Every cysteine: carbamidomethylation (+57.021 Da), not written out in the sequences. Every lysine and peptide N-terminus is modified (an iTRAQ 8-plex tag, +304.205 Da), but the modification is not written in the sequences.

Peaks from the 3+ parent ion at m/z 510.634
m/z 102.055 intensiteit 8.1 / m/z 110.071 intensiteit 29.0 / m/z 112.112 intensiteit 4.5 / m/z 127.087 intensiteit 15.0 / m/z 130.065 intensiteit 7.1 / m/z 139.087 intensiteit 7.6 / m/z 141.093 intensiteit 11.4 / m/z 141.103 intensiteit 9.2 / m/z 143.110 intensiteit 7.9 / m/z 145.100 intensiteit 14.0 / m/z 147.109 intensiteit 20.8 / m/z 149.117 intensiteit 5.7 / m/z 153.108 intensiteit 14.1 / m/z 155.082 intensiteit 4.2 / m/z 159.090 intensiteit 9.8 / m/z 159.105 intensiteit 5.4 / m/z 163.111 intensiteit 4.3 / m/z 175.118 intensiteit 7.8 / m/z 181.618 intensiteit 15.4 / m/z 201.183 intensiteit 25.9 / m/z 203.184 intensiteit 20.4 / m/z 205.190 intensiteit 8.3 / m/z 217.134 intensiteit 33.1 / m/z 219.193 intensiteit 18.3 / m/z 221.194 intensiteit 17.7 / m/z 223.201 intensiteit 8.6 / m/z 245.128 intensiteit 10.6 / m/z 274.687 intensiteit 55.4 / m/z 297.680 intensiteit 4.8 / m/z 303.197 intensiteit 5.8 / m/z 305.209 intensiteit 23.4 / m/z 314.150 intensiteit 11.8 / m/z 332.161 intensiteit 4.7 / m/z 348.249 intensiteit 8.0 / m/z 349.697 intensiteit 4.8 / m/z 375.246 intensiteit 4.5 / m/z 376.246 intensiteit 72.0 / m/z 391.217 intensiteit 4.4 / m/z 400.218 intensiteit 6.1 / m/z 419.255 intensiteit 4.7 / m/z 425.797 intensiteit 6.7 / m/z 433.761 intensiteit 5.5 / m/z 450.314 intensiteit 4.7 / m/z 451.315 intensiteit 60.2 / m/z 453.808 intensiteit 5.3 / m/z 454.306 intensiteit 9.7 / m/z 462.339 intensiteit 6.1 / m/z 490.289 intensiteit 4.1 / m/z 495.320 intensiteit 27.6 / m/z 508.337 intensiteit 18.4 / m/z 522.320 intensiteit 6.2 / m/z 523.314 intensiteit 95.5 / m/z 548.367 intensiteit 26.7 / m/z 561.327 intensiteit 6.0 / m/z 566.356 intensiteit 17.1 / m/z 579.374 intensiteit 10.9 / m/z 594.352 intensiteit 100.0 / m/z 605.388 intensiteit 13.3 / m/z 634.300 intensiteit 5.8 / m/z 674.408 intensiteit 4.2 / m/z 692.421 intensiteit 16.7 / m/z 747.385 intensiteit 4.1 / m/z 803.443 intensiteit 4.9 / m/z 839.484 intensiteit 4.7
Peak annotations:
ion	m/z
y1+	451.315
y2+	548.367
y2++	274.687
y3+	605.388
y3++	303.197
y4+	692.421
y5+	839.484
b1+	376.246
b2+	523.314
b3+	594.352
y4-H2O+	674.408
a1+	348.249
a2+	495.320
a3+	566.356
internal GP-CO	127.087
internal GP	155.082
internal PF-CO	217.134
internal PF	245.128
whole tag	305.209
Possible sequences:
- AFAPFSGPK: almost certain
Mods: only the fixed ones
Monoisotopic mass: 1528.8863 Da
Matched intensity: 58%
Organism: Capra hircus

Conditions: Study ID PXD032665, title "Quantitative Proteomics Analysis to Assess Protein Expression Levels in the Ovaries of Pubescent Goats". This one is from Capra hircus. The study compares ovarian protein abundance between prepubertal and pubertal goats of an indigenous breed to find proteins linked to puberty onset. Left ovaries from three prepubertal and three pubertal goats were labelled with iTRAQ, pooled and analysed together by LC-MS/MS. Recorded for this sample: strain: Anhui white goat; material: ovary; itraq mix: prepubertal and pubertal ovaries. Digested with trypsin. Spectra from Q Exactive HF.